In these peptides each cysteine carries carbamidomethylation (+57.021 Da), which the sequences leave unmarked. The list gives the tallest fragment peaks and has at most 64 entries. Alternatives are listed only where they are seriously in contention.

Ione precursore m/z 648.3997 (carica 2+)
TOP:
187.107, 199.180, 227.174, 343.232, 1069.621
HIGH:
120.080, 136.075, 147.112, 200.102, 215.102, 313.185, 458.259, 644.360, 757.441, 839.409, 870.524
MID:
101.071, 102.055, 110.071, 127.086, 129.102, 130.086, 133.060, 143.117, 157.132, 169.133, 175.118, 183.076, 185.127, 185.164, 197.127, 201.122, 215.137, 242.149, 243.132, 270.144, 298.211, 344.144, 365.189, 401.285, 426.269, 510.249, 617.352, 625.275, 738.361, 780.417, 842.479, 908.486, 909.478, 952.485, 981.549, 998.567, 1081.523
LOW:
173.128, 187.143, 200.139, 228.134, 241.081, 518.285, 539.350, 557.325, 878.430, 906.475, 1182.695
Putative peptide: IIAQLLSVDPVK, secure
Molecular formula: C60H106N14O17
Monoisotopic mass: 1294.7860 Da
Bond coverage: 10 of 11
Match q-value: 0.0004
Taxon: Dictyostelium discoideum
Measured neutral mass: 1294.785 Da
Order taken from the database: P10-V11
Fragment annotation: 147.112 [y1 +K], 343.232 [y3 +PV], 458.259 [y4 +D], 557.325 [y5 +V], 644.360 [y6 +S], 757.441 [y7 +L], 870.524 [y8 +L], 1069.621 [y10 +AQ], 1182.695 [y11 +I], 227.174 [b2 +II], 298.211 [b3 +A], 426.269 [b4 +Q], 539.350 [b5 +L], 129.102 [y1-H2O], 130.086 [y1-NH3], 981.549 [y9-NH3], 199.180 [a2], 157.132 [IA-CO internal], 169.133 [PV-CO internal], 173.128 [LS-CO internal], 185.127 [IA internal], 187.107 [SV internal], 197.127 [PV internal], 200.102 [AQ internal], 201.122 [LS internal], 242.149 [QL internal], 313.185 [IAQ internal], 101.071 [immonium Q]
Apparently also in the isolation window: DVQLTLDTFDK, charge 2, m/z 647.83; its peaks: 215.102 [b2], 510.249 [y4], 625.275 [y5], 738.361 [y6], 839.409 [y7]

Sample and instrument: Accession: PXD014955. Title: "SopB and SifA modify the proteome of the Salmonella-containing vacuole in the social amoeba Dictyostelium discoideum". The study covers Dictyostelium discoideum and Salmonella enterica subsp. enterica serovar Typhimurium str. 14028S. Vacuole-enriched fractions run on NuPAGE 4-12% gel, each lane cut into 10 slices, reduced, alkylated, in-gel trypsin digestion, C18 desalting; nano-LC (EASY-nLC 1000, 15 cm C18, 30 min gradient) on Q Exactive Plus, DDA top-10 HCD. Experimental condition: fraction: gel slice 3. Proteins were digested with trypsin. Fragmentation was done with HCD.